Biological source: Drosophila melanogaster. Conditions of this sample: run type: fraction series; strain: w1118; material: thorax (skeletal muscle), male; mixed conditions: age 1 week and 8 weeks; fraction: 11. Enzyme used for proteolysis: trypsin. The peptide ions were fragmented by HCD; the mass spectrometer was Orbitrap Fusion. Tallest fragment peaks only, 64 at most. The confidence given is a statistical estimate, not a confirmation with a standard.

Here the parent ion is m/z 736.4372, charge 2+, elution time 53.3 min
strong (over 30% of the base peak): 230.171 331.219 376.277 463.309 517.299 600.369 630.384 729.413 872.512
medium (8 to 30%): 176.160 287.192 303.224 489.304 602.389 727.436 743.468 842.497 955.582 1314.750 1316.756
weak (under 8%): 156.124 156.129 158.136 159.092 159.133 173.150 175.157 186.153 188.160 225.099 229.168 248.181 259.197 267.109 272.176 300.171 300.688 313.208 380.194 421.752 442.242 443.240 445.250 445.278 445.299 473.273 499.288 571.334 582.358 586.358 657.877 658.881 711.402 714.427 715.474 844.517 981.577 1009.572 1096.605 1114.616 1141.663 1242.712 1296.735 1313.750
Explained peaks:
- y(1), 376.28
- y(2), 463.31
- y(3), 600.37
- y(4), 729.41
- y(5), 842.50
- y(5)(2+), 421.75
- y(6), 955.58
- y(7), 1141.66
- y(7)(2+), 571.33
- b(1), 331.22
- b(2), 517.30
- b(3), 630.38
- b(4), 743.47
- b(5), 872.51
- b(6), 1009.57
- b(7), 1096.61
- y(2)-18, 445.30
- y(3)-18, 582.36
- y(4)-18, 711.40
- b(2)-18, 499.29
- a(1), 303.22
- a(2), 489.30
- a(3), 602.39
- a(4), 715.47
- a(5), 844.52
- a(6), 981.58
- precursor-18(2+), 727.44
- int HS, 225.10
- int EH, 267.11
- int WL-28, 272.18
- int WL, 300.17
- int LEH, 380.19
- imm(W), 159.09
- tag ion, 230.17
Best hit: (tmt)-TWLLEHSK(tmt)
Reliability: 0.99
Other candidates: none
Modified residues: a TMT 6/10/11-plex tag on the N-terminus and a TMT 6/10/11-plex tag on K8; Molecular formula: C63[13C]8H112N14[15N]2O17; Monoisotopic mass: 1470.8600 Da; Intensity explained: 83%; Backbone bonds with an ion: 7 of 7; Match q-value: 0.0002; Measured neutral mass: 1470.860 Da; Residues whose order the peaks leave open: none